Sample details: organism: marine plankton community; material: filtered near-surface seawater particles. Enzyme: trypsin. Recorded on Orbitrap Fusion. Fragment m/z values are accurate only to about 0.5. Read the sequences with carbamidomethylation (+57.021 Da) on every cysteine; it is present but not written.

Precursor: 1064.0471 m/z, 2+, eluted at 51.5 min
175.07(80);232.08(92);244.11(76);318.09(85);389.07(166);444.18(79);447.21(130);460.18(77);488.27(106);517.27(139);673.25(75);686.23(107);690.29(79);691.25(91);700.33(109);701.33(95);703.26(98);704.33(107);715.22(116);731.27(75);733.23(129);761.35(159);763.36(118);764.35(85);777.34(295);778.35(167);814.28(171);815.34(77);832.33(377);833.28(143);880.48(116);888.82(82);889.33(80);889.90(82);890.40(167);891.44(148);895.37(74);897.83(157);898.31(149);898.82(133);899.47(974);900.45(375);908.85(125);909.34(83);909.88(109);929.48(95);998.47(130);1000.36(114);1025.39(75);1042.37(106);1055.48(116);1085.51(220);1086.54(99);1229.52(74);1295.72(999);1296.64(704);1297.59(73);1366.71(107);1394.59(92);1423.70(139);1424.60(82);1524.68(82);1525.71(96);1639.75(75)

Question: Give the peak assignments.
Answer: 175.07 y1; 232.08 y2; 517.27 y5; 703.26 y7; 899.47 y9; 998.47 y10; 1085.51 y11; 1295.72 y13; 1366.71 y14; 1423.70 y15; 1524.68 y16; 763.36 y16^2; 1639.75 y17; 318.09 b3; 389.07 b4; 488.27 b5; 704.33 b7; 761.35 b8; 832.33 b9; 929.48 b10; 1042.37 b11; 686.23 b7-H2O; 814.28 b9-H2O; 1025.39 b11-NH3; 460.18 a5; 733.23 a8; 815.34 b9-H2O iso1; 833.28 b9 iso1; 900.45 y9 iso1; 1086.54 y11 iso1; 1296.64 y13 iso1; 1525.71 y16 iso1

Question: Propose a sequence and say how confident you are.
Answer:
1) GMEAVDTGAPISVPVGEATLGR	0.99

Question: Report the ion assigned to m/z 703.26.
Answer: Peak at m/z 703.26, assigned y7: the last 7 residues (GEATLGR), charge 1+.

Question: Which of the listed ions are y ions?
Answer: y1, y2, y5, y7, y9, y10, y11, y13, y14, y15, y16 and y17.

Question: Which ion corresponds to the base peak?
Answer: For m/z 1295.72, the assignment is y13: the last 13 residues (PISVPVGEATLGR), charge 1+.

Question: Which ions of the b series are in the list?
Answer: b3, b4, b5, b7, b8, b9, b10 and b11.